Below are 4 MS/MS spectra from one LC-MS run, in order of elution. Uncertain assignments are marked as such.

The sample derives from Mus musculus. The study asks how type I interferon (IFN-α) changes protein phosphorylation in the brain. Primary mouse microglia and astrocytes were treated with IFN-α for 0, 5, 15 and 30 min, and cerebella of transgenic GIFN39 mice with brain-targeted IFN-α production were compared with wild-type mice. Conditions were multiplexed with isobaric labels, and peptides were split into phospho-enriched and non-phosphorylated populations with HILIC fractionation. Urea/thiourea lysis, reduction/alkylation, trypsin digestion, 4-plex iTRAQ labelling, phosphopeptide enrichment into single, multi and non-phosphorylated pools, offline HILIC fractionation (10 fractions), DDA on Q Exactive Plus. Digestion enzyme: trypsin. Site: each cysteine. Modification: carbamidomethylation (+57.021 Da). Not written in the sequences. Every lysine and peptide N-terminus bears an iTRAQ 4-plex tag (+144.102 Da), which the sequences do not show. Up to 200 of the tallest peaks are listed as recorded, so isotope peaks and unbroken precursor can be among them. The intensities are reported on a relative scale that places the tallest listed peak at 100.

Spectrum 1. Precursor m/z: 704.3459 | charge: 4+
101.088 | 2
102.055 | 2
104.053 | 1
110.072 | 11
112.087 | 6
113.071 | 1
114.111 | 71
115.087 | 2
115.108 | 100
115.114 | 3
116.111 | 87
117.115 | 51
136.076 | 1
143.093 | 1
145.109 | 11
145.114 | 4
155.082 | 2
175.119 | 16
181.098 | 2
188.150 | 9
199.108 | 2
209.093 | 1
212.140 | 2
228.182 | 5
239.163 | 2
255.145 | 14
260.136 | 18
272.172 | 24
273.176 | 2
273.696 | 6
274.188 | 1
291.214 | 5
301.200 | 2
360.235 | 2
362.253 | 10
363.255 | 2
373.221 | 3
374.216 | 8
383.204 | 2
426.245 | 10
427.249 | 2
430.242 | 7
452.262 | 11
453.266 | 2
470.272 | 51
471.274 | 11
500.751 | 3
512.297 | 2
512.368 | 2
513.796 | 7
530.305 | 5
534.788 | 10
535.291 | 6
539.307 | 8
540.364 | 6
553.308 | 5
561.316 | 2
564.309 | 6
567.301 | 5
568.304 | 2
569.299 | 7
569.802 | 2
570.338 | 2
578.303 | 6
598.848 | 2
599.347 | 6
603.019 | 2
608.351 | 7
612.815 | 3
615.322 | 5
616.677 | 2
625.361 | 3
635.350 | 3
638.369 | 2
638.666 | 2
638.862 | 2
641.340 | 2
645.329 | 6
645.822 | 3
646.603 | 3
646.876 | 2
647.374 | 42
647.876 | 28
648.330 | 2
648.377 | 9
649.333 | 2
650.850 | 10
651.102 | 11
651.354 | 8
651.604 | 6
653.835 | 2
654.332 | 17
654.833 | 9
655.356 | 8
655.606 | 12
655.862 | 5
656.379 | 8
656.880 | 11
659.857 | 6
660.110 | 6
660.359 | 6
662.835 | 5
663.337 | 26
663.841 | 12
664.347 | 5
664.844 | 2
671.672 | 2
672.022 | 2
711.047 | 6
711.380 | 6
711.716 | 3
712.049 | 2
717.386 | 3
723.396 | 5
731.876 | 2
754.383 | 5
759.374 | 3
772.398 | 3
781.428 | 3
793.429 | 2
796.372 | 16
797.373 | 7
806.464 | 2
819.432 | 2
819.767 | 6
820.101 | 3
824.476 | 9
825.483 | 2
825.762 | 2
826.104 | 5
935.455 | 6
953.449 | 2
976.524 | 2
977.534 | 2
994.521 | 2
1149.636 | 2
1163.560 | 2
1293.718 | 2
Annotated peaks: {"115.108": "reporter", "116.111": "reporter", "114.111": "reporter", "470.272": "y4+", "117.115": "reporter", "647.374": "y11-H3PO4++", "647.876": "y11-H3PO4++ M+1", "663.337": "b5-H2O+", "272.172": "y2+", "260.136": "b1+", "796.372": "b6+", "175.119": "y1+", "255.145": "y2-NH3+", "145.109": "tag ion", "471.274": "y4+ M+1", "110.072": "imm H", "452.262": "y4-H2O+", "534.788": "b7++", "648.377": "y11-H3PO4++ M+2", "539.307": "a4+", "797.373": "b6+ M+1", "430.242": "b3+", "513.796": "y8-H3PO4++", "569.299": "b8-H2O++", "578.303": "b8++", "112.087": "imm R-NH3", "540.364": "int. PGLK", "535.291": "b7++ M+1", "567.301": "b4+", "754.383": "y7-H3PO4+", "553.308": "y5-H3PO4+", "115.114": "reporter", "373.221": "b2+", "612.815": "b9-H2O++", "570.338": "y9-H3PO4++", "569.802": "b8-H2O++ M+1", "598.848": "y10-H3PO4++", "976.524": "b15-H3PO4++", "568.304": "b4+ M+1", "199.108": "int. PT", "360.235": "int. KS", "155.082": "int. PG", "181.098": "int. PT-H2O", "453.266": "y4-H2O+ M+1", "273.176": "y2+ M+1"}
Candidates: {"DLGHNDKSST[+79.9663]PGLKSNT[+79.9663]PTPR": "possible, 45%", "DLGHNDKSS[+79.9663]TPGLKSNT[+79.9663]PTPR": "unlikely, 25%", "DLGHNDKS[+79.9663]STPGLKSNT[+79.9663]PTPR": "unlikely, 15%"}
Organism: Mus musculus

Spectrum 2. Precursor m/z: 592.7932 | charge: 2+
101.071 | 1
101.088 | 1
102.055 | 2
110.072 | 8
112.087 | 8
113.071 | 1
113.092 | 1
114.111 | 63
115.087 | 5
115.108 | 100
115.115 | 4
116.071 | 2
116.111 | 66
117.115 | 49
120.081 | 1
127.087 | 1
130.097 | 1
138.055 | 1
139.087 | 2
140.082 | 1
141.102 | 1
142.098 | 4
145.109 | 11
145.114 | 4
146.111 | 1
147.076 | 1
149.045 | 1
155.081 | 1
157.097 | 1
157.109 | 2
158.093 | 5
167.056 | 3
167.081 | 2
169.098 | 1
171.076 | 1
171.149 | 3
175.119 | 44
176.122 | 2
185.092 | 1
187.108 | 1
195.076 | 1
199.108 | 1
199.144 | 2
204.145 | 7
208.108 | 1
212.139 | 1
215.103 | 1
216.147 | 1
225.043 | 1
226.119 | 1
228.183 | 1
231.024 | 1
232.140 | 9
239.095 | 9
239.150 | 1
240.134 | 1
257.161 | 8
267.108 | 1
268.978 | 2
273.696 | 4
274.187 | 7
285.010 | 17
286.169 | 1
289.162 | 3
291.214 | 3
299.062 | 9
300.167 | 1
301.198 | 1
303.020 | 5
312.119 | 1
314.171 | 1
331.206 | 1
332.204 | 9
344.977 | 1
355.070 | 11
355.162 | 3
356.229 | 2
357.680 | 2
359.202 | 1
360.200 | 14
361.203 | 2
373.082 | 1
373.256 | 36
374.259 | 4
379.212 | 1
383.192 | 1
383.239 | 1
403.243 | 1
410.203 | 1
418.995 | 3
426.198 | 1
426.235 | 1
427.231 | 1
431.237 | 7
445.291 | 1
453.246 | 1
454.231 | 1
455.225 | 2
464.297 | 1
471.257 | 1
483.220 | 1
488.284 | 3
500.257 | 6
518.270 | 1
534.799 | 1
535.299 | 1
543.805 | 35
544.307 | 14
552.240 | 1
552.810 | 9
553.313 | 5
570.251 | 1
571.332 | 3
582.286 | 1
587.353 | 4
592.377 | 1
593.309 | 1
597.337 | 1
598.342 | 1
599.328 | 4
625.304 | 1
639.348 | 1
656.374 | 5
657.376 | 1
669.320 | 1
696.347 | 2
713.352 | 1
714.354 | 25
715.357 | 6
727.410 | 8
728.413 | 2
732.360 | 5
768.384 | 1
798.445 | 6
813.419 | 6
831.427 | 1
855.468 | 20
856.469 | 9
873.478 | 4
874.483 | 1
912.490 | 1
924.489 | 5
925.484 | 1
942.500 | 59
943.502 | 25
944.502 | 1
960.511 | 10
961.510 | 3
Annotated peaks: {"115.108": "reporter", "116.111": "reporter", "114.111": "reporter", "117.115": "reporter", "175.119": "y1+", "373.256": "y3+", "543.805": "parent-H3PO4++", "714.354": "b7-H3PO4+", "855.468": "y9-H3PO4+", "544.307": "parent-H3PO4++ M+1", "360.200": "b3+", "145.109": "tag ion", "232.140": "b1+", "332.204": "a3+", "856.469": "y9-H3PO4+ M+1", "257.161": "y2-NH3+", "727.410": "y7-H3PO4+", "112.087": "imm R-NH3", "274.187": "y2+", "204.145": "a1+", "431.237": "b4+", "715.357": "b7-H3PO4+ M+1", "798.445": "y8-H3PO4+", "500.257": "b5-H3PO4+", "813.419": "b8-H3PO4+", "158.093": "y1-NH3+", "656.374": "y6-H3PO4+", "374.259": "y3+ M+1", "587.353": "y5+", "599.328": "b6-H3PO4+", "115.115": "reporter", "289.162": "b2+", "488.284": "y4+", "171.149": "int. VV-CO", "176.122": "y1+ M+1", "361.203": "b3+ M+1", "199.144": "int. VV", "356.229": "y3-NH3+", "157.109": "y1-H2O+", "728.413": "y7-H3PO4+ M+1", "657.376": "y6-H3PO4+ M+1", "187.108": "int. VD-CO", "912.490": "b9-H3PO4+", "471.257": "y4-NH3+", "215.103": "int. VD", "403.243": "a4+", "113.092": "imm R-NH3 M+1", "314.171": "int. VDV", "146.111": "tag ion M+1"}
Candidates: {"SGAAS[+79.9663]VDVVR": "confident, 99%"}
Chemical formula: C43[13C]3H82N14[15N]O19P; Monoisotopic mass: 1183.5720 Da; Error: -0.1 ppm; Organism: Mus musculus; Stretches of unproven order: none

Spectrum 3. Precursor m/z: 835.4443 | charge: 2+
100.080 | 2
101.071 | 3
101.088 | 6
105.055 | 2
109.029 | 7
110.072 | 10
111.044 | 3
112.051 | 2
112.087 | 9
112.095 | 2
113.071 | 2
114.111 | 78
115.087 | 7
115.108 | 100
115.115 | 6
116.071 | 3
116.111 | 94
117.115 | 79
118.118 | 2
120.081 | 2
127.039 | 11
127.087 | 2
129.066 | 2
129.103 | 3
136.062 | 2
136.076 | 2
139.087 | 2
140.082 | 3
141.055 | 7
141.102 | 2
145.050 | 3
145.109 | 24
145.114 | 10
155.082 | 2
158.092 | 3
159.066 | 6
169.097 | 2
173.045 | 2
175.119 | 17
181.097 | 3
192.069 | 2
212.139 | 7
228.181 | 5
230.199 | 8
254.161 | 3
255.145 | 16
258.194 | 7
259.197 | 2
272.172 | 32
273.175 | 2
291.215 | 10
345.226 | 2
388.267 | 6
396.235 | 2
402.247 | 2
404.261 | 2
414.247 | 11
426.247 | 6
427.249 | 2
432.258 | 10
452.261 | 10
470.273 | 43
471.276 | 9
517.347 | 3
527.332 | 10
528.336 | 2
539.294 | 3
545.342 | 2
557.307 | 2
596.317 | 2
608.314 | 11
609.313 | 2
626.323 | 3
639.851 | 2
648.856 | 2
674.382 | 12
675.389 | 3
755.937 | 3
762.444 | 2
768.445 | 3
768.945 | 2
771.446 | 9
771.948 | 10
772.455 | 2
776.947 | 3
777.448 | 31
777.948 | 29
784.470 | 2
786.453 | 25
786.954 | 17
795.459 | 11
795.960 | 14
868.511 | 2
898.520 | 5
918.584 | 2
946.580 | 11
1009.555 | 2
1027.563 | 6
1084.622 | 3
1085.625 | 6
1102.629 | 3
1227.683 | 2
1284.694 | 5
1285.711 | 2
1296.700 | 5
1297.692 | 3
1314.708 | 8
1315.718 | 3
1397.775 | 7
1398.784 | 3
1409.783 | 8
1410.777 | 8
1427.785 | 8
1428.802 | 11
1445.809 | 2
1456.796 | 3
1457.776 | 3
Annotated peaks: {"115.108": "reporter", "116.111": "reporter", "117.115": "reporter", "114.111": "reporter", "470.273": "y4+", "272.172": "y2+", "786.453": "parent-H3PO4++", "145.109": "tag ion", "786.954": "parent-H3PO4++ M+1", "175.119": "y1+", "255.145": "y2-NH3+", "674.382": "b5+", "946.580": "b6+", "414.247": "b3-H2O+", "527.332": "b4-H2O+", "452.261": "y4-H2O+", "432.258": "b3+", "471.276": "y4+ M+1", "112.087": "imm R-NH3", "1314.708": "y11-H3PO4+", "230.199": "a1+", "258.194": "b1+", "115.115": "reporter", "1027.563": "y8-H3PO4+", "898.520": "y7-H3PO4+", "517.347": "a4+", "539.294": "y5-H3PO4+", "158.092": "y1-NH3+", "626.323": "y6-H3PO4+", "254.161": "y2-H2O+", "1315.718": "y11-H3PO4+ M+1", "1102.629": "b8-H3PO4+", "675.389": "b5+ M+1", "345.226": "b2+", "1227.683": "y10-H3PO4+", "918.584": "a6+", "402.247": "int. EK", "118.118": "reporter M+1", "545.342": "b4+", "528.336": "b4-H2O+ M+1", "404.261": "a3+", "273.175": "y2+ M+1", "259.197": "b1+ M+1"}
Candidates: {"LSSLEKSS[+79.9663]PTPR": "probable, 85%", "LSSLEKS[+79.9663]SPTPR": "unlikely, 10%"}
Chemical formula: C63[13C]6H121N18[15N]2O25P; Monoisotopic mass: 1668.8691 Da; Error: +2.9 ppm; Organism: Mus musculus; Stretches of unproven order: S7-S8, P9-T10

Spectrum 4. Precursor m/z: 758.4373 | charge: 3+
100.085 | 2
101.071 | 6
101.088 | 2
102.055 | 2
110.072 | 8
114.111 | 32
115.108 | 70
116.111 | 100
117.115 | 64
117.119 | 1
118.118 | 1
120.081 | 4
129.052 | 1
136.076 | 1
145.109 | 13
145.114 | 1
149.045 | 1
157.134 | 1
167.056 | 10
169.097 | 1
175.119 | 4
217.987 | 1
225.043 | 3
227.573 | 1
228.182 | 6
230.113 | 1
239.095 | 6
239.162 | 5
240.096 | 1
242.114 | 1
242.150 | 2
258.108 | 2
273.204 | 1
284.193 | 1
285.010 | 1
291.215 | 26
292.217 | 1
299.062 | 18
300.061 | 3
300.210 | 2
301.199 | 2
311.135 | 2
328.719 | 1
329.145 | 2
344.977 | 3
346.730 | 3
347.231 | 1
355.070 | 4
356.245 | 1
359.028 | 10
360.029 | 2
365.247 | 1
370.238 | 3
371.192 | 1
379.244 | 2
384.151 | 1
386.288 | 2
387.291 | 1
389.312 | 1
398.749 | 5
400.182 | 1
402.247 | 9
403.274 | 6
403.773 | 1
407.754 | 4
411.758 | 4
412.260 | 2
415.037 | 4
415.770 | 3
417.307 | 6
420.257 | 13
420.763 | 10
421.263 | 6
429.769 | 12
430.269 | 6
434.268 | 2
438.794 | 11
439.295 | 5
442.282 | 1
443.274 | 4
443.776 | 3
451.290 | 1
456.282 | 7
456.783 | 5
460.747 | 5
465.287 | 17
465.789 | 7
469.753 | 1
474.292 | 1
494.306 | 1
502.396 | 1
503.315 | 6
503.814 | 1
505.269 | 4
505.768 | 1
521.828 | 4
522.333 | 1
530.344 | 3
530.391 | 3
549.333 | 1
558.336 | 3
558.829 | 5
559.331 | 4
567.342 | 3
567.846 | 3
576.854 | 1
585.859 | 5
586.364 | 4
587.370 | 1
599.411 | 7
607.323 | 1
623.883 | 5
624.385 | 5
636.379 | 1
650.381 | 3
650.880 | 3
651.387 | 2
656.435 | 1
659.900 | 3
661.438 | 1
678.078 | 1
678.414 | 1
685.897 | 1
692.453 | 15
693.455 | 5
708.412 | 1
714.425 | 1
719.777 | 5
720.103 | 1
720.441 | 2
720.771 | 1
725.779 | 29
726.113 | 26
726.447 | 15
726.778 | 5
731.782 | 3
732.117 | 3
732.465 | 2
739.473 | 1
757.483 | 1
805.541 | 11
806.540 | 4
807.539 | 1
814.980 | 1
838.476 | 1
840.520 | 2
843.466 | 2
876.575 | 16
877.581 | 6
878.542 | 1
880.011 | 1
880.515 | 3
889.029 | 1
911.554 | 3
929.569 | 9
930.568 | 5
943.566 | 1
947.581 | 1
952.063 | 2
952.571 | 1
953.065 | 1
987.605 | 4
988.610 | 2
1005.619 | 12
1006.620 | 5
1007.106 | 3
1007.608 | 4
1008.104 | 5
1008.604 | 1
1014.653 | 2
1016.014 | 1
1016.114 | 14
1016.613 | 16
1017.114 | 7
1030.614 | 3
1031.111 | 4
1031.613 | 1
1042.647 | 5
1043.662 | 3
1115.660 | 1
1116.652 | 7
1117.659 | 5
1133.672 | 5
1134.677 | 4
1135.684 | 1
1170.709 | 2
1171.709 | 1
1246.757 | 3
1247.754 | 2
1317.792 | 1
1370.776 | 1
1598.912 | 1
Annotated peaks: {"116.111": "reporter", "115.108": "reporter", "117.115": "reporter", "114.111": "reporter", "725.779": "parent-H3PO4+++", "291.215": "y1+", "726.113": "parent-H3PO4+++ M+1", "465.287": "b7-H3PO4++", "876.575": "y5+", "692.453": "y3+", "726.447": "parent-H3PO4+++ M+2", "420.257": "y2+", "145.109": "tag ion", "429.769": "b6-H3PO4++", "1005.619": "y6+", "805.541": "y4+", "438.794": "y5++", "929.569": "b7-H3PO4+", "402.247": "y2-H2O+", "1116.652": "y7-NH3+", "465.789": "b7-H3PO4++ M+1", "599.411": "b3-H3PO4+", "421.263": "y2+ M+1", "877.581": "y5+ M+1", "403.274": "y4++", "417.307": "b1+", "430.269": "b6-H3PO4++ M+1", "503.315": "y6++", "101.071": "imm Q", "1006.620": "y6+ M+1", "726.778": "parent-H3PO4+++ M+3", "624.385": "y8++ M+1", "1117.659": "y7-NH3+ M+1", "693.455": "y3+ M+1", "558.829": "y7-NH3++", "623.883": "y8++", "439.295": "y5++ M+1", "585.859": "b9-H3PO4++", "1133.672": "y7+", "1042.647": "b8-H3PO4+", "930.568": "b7-H3PO4+ M+1", "521.828": "b8-H3PO4++", "505.269": "b7-H2O++", "586.364": "int. EALK", "806.540": "y4+ M+1", "559.331": "y7-NH3++ M+1", "987.605": "y6-H2O+", "1134.677": "y7+ M+1", "530.391": "b2+", "1246.757": "y8+", "567.846": "y7++ M+1", "567.342": "y7++", "650.880": "b10-H3PO4++ M+1", "558.336": "y7-H2O++", "650.381": "b10-H3PO4++", "346.730": "y3++", "379.244": "b5-H3PO4++", "386.288": "int. LK", "1247.754": "y8+ M+1", "329.145": "int. QEA", "988.610": "y6-H2O+ M+1", "242.150": "int. LQ", "300.210": "b3-H3PO4++", "102.055": "imm E", "311.135": "int. QEA-H2O", "258.108": "int. QE", "651.387": "b10-H3PO4++ M+2", "1170.709": "b9-H3PO4+", "656.435": "b4-H3PO4+", "494.306": "y6-H2O++", "505.768": "b7-H2O++ M+1", "117.119": "reporter", "1171.709": "b9-H3PO4+ M+1", "503.814": "y6++ M+1", "371.192": "int. LQE", "1115.660": "y7-H2O+", "1317.792": "y9+", "328.719": "b4-H3PO4++", "347.231": "y3++ M+1", "469.753": "b6-H2O++", "502.396": "a2+", "1370.776": "b11-H3PO4+", "118.118": "reporter M+1", "522.333": "b8-H3PO4++ M+1", "878.542": "b13-H3PO4++", "403.773": "y4++ M+1", "880.011": "y14-H3PO4++", "807.539": "y4+ M+2", "273.204": "y1-H2O+", "230.113": "int. QE-CO", "389.312": "a1+", "1135.684": "y7+ M+2", "587.370": "int. EALK M+1", "292.217": "y1+ M+1", "387.291": "int. LK M+1", "685.897": "b11-H3PO4++", "240.096": "int. QE-H2O"}
Candidates: {"KIS[+79.9663]GTTALQEALKEK": "confident, 99%"}
Chemical formula: C86[13C]12H174N23[15N]4O31P; Monoisotopic mass: 2272.2891 Da; Error: +0.4 ppm; Stretches of unproven order: S3-T6